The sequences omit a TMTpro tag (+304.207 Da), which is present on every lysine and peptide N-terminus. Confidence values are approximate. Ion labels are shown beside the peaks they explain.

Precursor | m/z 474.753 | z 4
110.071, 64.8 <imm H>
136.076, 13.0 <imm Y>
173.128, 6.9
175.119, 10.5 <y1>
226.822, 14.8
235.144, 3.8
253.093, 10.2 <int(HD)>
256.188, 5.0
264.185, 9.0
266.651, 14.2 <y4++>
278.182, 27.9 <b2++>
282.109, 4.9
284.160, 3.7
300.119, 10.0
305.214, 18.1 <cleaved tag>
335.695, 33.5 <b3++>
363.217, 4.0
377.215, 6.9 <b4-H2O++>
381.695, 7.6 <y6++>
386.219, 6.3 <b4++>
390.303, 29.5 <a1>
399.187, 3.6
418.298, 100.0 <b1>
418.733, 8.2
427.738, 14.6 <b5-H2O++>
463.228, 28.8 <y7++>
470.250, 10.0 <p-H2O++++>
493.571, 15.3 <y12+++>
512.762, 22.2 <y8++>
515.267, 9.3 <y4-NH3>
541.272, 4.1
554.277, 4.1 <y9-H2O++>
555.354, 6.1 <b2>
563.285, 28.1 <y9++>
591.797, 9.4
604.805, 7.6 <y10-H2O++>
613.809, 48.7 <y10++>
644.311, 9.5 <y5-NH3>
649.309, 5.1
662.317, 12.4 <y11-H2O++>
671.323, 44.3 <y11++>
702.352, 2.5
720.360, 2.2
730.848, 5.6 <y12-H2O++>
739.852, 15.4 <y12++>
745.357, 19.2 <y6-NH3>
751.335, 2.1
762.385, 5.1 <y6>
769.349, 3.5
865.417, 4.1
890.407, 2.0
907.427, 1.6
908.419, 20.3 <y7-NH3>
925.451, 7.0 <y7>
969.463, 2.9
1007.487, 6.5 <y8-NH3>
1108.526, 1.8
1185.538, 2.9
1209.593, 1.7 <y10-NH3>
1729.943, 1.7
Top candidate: IHDTTVYTESNRR 0.99
Mods: only the fixed ones; Elemental formula: C74[13C]7H131N23[15N]2O27; Calculated monoisotopic mass: 1894.9822 Da; Matched intensity: 85%; Bond coverage: 9 of 12; Source protein: Glycine zipper 2TM domain-containing protein (Bd1047, Q6MP21); Position in protein: 246-258; Precursor neutral mass: 1894.983 Da

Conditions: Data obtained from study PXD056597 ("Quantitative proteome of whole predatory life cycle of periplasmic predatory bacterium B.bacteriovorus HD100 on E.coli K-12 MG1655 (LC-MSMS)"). The sample analysed here came from Bdellovibrio bacteriovorus HD100. Sample details: strain: HD100 and K-12 MG1655; material: cell pellet; genotype: wild type; medium: Ca/HEPES buffer. The enzyme used for digestion was trypsin. Spectra from Orbitrap Fusion Lumos.